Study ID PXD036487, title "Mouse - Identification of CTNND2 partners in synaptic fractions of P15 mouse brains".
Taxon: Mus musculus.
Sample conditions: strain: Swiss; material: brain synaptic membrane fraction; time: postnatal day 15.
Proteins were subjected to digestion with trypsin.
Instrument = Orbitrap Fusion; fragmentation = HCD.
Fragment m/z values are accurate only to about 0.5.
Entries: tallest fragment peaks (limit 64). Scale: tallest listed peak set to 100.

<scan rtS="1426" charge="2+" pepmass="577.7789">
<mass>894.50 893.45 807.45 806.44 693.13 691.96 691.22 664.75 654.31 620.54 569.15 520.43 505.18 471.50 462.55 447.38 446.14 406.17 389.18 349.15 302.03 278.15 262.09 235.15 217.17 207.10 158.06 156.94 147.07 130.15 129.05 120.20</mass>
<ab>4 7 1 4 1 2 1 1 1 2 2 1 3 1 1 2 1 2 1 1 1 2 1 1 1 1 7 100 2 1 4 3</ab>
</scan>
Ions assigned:
120.20  immonium F
129.05  y1-H2O+
147.07  y1+
278.15  y2+
406.17  y3+
447.38  y8++
806.44  y7+
807.45  y7+ isotope
893.45  y8+
894.50  y8+ isotope
Leading candidate: GGFSDADVKMK
Confidence in the match: 99%
Runners-up: none in contention
Calculated mass: 1153.5438 Da
Intensity explained: 19%
Backbone bonds with an ion: 5 of 10
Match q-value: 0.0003
Observed mass: 1153.543 Da